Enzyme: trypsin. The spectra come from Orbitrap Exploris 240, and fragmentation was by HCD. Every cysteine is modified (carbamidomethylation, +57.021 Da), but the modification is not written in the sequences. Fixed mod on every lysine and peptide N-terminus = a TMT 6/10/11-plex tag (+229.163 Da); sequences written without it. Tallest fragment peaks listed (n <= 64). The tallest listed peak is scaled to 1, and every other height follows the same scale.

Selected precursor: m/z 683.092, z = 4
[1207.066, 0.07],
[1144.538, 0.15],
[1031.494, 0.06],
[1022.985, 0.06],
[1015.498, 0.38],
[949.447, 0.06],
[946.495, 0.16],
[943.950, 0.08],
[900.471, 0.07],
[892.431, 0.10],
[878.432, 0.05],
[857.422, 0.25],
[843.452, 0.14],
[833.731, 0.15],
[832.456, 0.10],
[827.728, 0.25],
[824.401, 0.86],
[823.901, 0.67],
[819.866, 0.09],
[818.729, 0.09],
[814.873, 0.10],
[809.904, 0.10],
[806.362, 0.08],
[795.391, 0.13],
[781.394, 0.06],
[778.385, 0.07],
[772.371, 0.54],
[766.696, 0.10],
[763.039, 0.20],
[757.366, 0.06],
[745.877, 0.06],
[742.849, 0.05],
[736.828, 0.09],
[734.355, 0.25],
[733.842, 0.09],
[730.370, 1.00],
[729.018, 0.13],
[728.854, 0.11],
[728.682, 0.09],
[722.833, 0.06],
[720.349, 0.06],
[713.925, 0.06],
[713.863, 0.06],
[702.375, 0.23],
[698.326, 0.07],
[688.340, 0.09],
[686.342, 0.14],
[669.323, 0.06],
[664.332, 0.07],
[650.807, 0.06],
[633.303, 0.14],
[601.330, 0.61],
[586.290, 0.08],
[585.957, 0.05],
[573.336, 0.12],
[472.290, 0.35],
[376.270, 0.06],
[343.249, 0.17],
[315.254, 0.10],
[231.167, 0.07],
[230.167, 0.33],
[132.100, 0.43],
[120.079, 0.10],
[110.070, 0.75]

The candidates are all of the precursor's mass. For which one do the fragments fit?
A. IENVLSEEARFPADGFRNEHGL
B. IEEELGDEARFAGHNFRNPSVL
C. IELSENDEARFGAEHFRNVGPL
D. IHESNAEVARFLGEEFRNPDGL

It is B, IEEELGDEARFAGHNFRNPSVL. Ion matches (b and y): 5 for A, 22 for B, 3 for C and 2 for D.

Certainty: secure, 99%
Ion assignments:
mz,ion
730.370,b4
824.401,b13++ 13C
110.070,H immonium
823.901,b13++
601.330,b3
772.371,b18+++
132.100,y1
1015.498,b7
472.290,b2
230.167,whole tag
734.355,b17+++
702.375,a4
343.249,b1
946.495,y8
833.731,b20+++
1144.538,b8
633.303,b15+++
686.342,b10++
843.452,b5
795.391,b12++
573.336,a3
892.431,b14++
832.456,y7
120.079,F immonium
315.254,a1
943.950,y17++
231.167,y2
900.471,b6
1022.985,b16++
949.447,b15++